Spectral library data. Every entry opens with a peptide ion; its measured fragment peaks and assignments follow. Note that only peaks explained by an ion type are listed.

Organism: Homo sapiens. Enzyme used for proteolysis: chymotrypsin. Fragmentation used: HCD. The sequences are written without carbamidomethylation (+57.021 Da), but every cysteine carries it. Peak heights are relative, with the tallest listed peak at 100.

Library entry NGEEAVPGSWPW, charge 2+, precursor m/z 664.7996
155.082 | 1 "internal PG"
159.092 | 5 "imm W"
172.072 | 5 "b2+"
187.072 | 2 "internal GE"
201.087 | 2 "internal EA"
205.098 | 6 "y1+"
224.104 | 1 "internal PGS-H2O"
242.114 | 5 "internal PGS"
284.089 | 4 "b3-NH3+"
301.115 | 9 "b3+"
302.151 | 100 "y2+"
316.115 | 2 "internal GEE"
330.130 | 2 "internal EEA"
387.152 | 3 "internal GEEA"
412.148 | 2 "b4-H2O+"
413.132 | 3 "b4-NH3+"
428.194 | 20 "internal PGSW"
430.158 | 5 "b4+"
483.185 | 4 "b5-H2O+"
484.169 | 10 "b5-NH3+"
488.231 | 6 "y3+"
501.196 | 16 "b5+"
525.247 | 3 "internal PGSWP"
572.269 | 4 "a6+"
582.254 | 4 "b6-H2O+"
583.238 | 6 "b6-NH3+"
600.264 | 11 "b6+"
711.327 | 1 "y6-H2O+"
729.337 | 46 "y6+"
828.405 | 3 "y7+"
841.370 | 3 "b9+"
999.455 | 2 "a10+"
1009.439 | 3 "b10-H2O+"
1027.450 | 5 "b10+"
Confidence: 99%

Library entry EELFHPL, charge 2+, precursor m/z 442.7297
102.055 | 14 "a1+"
110.072 | 35 "imm H"
120.081 | 25 "imm F"
132.102 | 1 "y1+"
229.155 | 93 "y2+"
231.098 | 25 "a2+"
235.120 | 13 "internal HP"
241.083 | 31 "b2-H2O+"
257.140 | 12 "internal FH-CO"
259.093 | 11 "b2+"
285.135 | 100 "internal FH"
313.688 | 14 "y5++"
348.204 | 24 "y3-H2O+"
354.167 | 5 "b3-H2O+"
366.215 | 37 "y3+"
382.188 | 2 "internal FHP"
398.220 | 73 "internal LFH"
495.273 | 2 "y4-H2O+"
513.283 | 45 "y4+"
527.263 | 3 "internal ELFH"
626.367 | 25 "y5+"
638.295 | 2 "b5-H2O+"
737.399 | 5 "y6-H2O+"
755.410 | 2 "y6+"
Confidence: 99%